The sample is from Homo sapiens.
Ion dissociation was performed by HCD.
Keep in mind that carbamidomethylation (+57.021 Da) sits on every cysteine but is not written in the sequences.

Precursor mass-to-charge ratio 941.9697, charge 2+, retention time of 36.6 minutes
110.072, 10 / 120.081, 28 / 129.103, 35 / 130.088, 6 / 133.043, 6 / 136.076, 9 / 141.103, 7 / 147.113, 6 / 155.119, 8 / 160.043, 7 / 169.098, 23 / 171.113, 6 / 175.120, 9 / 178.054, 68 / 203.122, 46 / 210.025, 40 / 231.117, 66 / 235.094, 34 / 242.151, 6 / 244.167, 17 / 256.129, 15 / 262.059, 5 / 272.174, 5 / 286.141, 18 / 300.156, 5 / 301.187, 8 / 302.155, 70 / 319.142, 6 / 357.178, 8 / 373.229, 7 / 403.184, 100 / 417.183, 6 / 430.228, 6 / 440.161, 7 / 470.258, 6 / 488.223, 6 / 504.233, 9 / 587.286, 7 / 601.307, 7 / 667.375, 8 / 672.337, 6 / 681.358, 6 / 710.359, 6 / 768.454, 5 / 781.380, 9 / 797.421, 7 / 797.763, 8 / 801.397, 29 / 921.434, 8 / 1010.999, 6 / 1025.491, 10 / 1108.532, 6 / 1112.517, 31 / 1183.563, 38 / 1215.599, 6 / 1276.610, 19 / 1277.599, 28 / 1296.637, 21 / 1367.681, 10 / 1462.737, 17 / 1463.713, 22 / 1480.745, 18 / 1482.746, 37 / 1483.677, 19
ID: VMAVDALASSHPLSTPASE
P(correct): 99%
Formula: C80H131N21O29S; Precursor mass error: +5.6 ppm; Bonds covered: 11 of 18; Species: Homo sapiens; Precursor neutral mass: 1881.925 Da
Marked peaks:
m/z 110.07: imm. H
m/z 141.10: PA-CO internal
m/z 169.10: PA internal
m/z 171.11: AV internal
m/z 203.12: a2+
m/z 231.12: b2+
m/z 235.09: y2+
m/z 256.13: PAS internal
m/z 286.14: AVD internal
m/z 300.16: DAL internal
m/z 302.16: b3+
m/z 357.18: AVDA internal
m/z 403.18: y4+
m/z 417.18: MAVD internal
m/z 504.23: y5+
m/z 587.29: b6+
m/z 681.36: b14-H2O++
m/z 801.40: y8+
m/z 1025.49: y10+
m/z 1112.52: y11+
m/z 1183.56: y12+
m/z 1296.64: y13+
m/z 1367.68: y14+
m/z 1462.74: b15-H2O+
m/z 1480.75: b15+